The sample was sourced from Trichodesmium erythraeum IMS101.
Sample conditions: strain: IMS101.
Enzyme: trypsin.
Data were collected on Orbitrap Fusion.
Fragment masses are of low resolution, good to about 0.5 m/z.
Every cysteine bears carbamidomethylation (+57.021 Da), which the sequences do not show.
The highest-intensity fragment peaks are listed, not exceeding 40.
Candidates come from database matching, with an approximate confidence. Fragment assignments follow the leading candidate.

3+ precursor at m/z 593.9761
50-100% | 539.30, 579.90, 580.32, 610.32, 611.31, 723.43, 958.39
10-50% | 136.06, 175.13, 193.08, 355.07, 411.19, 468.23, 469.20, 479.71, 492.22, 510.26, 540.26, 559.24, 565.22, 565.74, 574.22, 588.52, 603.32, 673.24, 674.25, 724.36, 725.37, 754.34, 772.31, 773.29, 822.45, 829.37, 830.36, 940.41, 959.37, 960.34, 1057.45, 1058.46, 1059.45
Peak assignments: 175.13 (y1 +R); 468.23 (y4 +GVH); 539.30 (y5 +A); 610.32 (y6 +A); 723.43 (y7 +I); 822.45 (y8 +V); 510.26 (b5); 673.24 (b6 +Y); 772.31 (b7 +V); 829.37 (b8 +G); 958.39 (b9 +E); 479.71 (b9++); 1057.45 (b10 +V); 492.22 (b5-H2O); 754.34 (b7-H2O); 940.41 (b9-H2O); 411.19 (y3 or b4); 136.06 (Imm-Y); 469.20 (y4 13C); 540.26 (y5 13C); 773.29 (b7 13C); 830.36 (b8 13C); 959.37 (b9 13C)
First choice: GDHTVYVGEVIAAGVHR
Reliability: 99%
Lower-ranked matches: none found
Modified residues: none
Molecular formula: C78H122N24O24
Matched intensity: 60%
Cleavages seen: 10 of 16
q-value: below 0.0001